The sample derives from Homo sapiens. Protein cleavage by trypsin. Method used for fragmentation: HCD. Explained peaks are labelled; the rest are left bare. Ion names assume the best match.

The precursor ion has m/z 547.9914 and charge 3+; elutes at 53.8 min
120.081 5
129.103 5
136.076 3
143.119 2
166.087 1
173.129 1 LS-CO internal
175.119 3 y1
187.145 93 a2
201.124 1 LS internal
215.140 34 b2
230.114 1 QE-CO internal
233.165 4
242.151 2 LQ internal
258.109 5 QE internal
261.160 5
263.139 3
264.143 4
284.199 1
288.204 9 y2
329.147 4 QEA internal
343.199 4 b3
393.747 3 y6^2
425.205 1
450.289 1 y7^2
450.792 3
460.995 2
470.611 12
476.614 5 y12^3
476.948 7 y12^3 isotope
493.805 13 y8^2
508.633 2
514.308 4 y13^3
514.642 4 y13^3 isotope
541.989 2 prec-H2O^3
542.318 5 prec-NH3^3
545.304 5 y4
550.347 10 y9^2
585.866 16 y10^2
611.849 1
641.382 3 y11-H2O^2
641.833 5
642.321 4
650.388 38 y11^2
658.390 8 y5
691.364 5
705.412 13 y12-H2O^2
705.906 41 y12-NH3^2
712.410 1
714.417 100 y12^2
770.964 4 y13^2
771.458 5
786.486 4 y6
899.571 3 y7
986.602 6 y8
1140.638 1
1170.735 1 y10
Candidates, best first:
- TLQEALSLKLQELR (prob. 99%)
Elemental formula: C72H128N20O23
Precursor error: +3.8 ppm
Explained intensity: 86%
Source protein: Coiled-coil domain-containing protein 120 (CCDC120, Q96HB5)
Location: 41-54
Taxon: Homo sapiens